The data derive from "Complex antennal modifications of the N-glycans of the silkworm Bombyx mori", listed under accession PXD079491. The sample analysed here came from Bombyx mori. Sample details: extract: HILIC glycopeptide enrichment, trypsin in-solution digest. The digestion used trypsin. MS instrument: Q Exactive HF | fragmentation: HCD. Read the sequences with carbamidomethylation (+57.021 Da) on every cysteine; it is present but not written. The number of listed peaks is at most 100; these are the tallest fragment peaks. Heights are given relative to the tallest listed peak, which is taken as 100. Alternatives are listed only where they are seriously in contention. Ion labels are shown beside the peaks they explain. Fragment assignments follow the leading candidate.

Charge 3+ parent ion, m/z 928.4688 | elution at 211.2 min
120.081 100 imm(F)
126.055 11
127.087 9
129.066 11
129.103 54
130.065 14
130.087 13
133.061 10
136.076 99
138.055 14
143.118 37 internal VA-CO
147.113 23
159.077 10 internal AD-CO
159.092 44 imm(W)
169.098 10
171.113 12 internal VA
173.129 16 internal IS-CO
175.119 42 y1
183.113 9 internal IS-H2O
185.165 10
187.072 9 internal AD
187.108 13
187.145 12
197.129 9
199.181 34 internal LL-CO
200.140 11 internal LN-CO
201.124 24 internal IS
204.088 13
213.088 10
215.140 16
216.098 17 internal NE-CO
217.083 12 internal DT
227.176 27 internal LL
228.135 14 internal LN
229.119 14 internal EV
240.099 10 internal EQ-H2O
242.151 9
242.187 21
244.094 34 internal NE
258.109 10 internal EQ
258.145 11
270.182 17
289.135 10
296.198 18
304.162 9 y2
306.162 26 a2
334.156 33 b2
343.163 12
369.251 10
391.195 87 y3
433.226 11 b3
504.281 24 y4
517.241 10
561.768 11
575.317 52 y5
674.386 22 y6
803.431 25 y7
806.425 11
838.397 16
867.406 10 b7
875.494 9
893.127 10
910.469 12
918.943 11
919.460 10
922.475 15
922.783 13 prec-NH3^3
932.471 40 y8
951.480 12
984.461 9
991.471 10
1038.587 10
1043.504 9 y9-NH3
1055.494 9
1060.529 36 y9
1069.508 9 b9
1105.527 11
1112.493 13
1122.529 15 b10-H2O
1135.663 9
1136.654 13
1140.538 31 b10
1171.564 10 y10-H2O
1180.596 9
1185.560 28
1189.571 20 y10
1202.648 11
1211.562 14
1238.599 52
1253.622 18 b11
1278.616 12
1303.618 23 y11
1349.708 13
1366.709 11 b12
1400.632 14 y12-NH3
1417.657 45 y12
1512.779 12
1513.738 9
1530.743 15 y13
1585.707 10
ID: WFVADTFTTALLNNEQEEVAISER [very strong]
Modifications: none | Mass error: +14.2 ppm | Bonds covered: 18 of 23 | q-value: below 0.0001 | Species: Bombyx mori | Residues the ladder does not order: W1-F2, A4-F7